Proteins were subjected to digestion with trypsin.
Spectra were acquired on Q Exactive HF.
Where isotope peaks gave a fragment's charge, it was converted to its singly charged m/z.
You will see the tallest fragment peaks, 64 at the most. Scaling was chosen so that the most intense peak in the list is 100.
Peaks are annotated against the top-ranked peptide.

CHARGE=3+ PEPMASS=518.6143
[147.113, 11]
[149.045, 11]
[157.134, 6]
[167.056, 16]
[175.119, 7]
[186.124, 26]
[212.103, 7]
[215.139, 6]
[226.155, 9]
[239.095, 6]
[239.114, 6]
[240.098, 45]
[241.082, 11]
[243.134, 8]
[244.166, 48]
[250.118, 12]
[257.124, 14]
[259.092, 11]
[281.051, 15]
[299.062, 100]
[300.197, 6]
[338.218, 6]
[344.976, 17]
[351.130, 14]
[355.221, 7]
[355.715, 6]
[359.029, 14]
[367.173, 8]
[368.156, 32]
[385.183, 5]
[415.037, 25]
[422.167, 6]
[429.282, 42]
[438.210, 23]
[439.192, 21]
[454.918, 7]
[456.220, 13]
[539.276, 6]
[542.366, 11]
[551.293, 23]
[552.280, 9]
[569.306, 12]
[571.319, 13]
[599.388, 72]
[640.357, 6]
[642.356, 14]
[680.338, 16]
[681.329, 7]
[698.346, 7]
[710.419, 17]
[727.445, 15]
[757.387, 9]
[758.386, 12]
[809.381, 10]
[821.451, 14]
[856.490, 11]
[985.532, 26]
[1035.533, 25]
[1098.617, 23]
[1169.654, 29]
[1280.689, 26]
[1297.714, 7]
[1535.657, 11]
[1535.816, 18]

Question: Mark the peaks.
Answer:
* 599.388 = y6
* 244.166 = y2
* 240.098 = b2-NH3
* 429.282 = y4
* 368.156 = b3-NH3
* 1169.654 = y11
* 186.124 = int(GK)
* 1280.689 = y12-NH3
* 985.532 = y9
* 438.210 = b4-H2O
* 551.293 = b5-H2O
* 1098.617 = y10
* 439.192 = b4-NH3
* 710.419 = y7-NH3
* 680.338 = b6-H2O
* 727.445 = y7
* 257.124 = b2
* 456.220 = b4
* 569.306 = b5
* 147.113 = y1
* 856.490 = y8
* 259.092 = int(EE)
* 542.366 = y5
* 241.082 = int(EE-H2O)
* 809.381 = b7-H2O
* 226.155 = y2-H2O
* 552.280 = b5-NH3
* 367.173 = b3-H2O
* 243.134 = int(LE)
* 1297.714 = y12
* 698.346 = b6
* 640.357 = y12-H2O 2+
* 355.715 = y7-NH3 2+
* 215.139 = int(LE-CO)
* 239.114 = b2-H2O
* 300.197 = y6 2+
* 385.183 = b3

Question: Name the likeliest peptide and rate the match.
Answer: QQQALEEQGLGKPK
Confidence in the match: 99%

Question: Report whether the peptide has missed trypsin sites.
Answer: Missed cleavages: none.

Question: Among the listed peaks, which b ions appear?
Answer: b2, b3, b4, b5 and b6.